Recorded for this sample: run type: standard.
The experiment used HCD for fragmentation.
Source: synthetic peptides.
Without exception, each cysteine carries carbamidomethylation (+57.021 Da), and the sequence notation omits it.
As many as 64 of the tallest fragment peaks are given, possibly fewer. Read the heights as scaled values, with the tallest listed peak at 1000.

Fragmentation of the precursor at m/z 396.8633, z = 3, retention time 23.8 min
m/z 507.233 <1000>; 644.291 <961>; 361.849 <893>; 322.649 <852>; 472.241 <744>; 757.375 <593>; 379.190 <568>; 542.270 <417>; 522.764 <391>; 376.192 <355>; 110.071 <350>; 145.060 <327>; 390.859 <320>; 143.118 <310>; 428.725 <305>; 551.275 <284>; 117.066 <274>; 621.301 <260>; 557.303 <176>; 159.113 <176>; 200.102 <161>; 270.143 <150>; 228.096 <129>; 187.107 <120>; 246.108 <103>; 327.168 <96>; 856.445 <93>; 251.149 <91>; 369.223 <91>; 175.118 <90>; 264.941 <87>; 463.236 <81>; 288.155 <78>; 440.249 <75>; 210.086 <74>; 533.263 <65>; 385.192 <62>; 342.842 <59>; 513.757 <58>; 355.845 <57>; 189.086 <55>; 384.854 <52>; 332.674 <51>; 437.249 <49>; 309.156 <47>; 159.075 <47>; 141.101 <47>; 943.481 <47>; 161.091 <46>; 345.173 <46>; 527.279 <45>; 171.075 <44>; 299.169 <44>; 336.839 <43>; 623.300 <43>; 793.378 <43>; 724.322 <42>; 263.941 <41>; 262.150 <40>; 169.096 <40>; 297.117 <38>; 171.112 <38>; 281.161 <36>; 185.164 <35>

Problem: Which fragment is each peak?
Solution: imm(H) 110.071; a2+ 117.066; b2+ 145.060; internal GT 159.075; internal SV-CO 159.113; internal TS-CO 161.091; internal SV-H2O 169.096; internal TS-H2O 171.075; y1+ 175.118; internal SV 187.107; internal TS 189.086; b3-H2O+ 228.096; b3+ 246.108; internal LH 251.149; y2+ 262.150; internal TSV-H2O 270.143; internal TSV 288.155; y5++ 322.649; b7-H2O++ 332.674; internal GTSV 345.173; y3+ 376.192; y6++ 379.190; parent-H2O+++ 390.859; y7++ 428.725; internal SVLH 437.249; y8-H2O++ 463.236; y8++ 472.241; y4+ 507.233; y9-H2O++ 513.757; y9++ 522.764; b6-H2O+ 527.279; y10-H2O++ 542.270; y10++ 551.275; y5+ 644.291; y6+ 757.375; y7+ 856.445; y8+ 943.481

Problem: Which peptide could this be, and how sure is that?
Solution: SGTSVLHMNSR
Estimated confidence: near certain

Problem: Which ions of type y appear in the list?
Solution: y1, y2, y3, y4, y5, y6, y7, y8, y9 and y10.

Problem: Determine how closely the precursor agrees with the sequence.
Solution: Error in ppm: -3.1 (calculated m/z 396.8645).

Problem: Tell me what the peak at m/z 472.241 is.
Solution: m/z: 472.241 | Ion: y8++ | Description: the last 8 residues (SVLHMNSR), charge 2+